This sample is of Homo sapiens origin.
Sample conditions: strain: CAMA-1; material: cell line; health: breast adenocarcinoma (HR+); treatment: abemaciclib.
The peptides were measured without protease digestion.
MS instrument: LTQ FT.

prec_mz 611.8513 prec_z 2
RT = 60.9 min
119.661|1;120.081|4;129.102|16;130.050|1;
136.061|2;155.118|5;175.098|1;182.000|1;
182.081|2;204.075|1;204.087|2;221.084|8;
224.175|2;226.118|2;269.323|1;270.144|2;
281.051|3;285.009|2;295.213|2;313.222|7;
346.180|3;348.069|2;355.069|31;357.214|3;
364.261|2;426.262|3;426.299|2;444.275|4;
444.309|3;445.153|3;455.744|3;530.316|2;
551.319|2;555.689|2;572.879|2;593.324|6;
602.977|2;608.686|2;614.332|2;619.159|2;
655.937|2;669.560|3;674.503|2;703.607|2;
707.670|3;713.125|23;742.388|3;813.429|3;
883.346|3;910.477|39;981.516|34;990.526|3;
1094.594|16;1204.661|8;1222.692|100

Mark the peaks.
182.081: y1+ +Y; 614.332: y4+ +YIR; 742.388: y5+ +Q; 813.429: y6+ +A; 910.477: y7+ +P; 455.744: y7++; 981.516: y8+ +A; 1094.594: y9+ +L; 313.222: b3+ +KLA; 224.175: b2-H2O+; 295.213: b3-H2O+; 1222.692: precursor+

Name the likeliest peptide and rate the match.
KLAPAQYIRY (confidence 99%)

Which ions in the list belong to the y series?
y1, y4, y5, y6, y7, y8 and y9.

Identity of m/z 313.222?
The peak at m/z 313.222 belongs to b3+, i.e. the first 3 residues (KLA), charge 1+.